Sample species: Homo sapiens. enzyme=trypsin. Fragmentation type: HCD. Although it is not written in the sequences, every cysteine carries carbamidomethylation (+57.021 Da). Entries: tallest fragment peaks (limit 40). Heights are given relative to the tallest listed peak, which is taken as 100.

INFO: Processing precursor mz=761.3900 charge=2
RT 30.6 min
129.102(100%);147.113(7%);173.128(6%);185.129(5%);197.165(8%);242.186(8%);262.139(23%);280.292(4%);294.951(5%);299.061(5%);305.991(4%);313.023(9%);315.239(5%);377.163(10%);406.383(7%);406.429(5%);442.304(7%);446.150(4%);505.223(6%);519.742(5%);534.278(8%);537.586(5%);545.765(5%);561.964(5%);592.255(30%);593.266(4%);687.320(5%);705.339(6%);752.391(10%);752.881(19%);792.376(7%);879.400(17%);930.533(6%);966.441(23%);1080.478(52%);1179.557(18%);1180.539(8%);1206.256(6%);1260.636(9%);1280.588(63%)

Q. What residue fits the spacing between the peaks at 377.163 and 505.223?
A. The observed gap, 128.060, agrees with the residue mass of glutamine (Q), 128.059.

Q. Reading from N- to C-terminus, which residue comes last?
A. That is lysine (K).

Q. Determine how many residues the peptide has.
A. The peptide has 14 residues.

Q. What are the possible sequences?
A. KITVNSSSLSQDDK (confident, 99%)

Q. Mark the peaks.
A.
129.102  y1-H2O
147.113  y1
242.186  b2
262.139  y2
315.239  a3
377.163  y3
442.304  b4
446.150  internal SQDD
505.223  y4
592.255  y5
687.320  y6-H2O
705.339  y6
752.391  p-H2O++
752.881  p-NH3++
792.376  y7
879.400  y8
930.533  b9
966.441  y9
1080.478  y10
1179.557  y11
1260.636  b12
1280.588  y12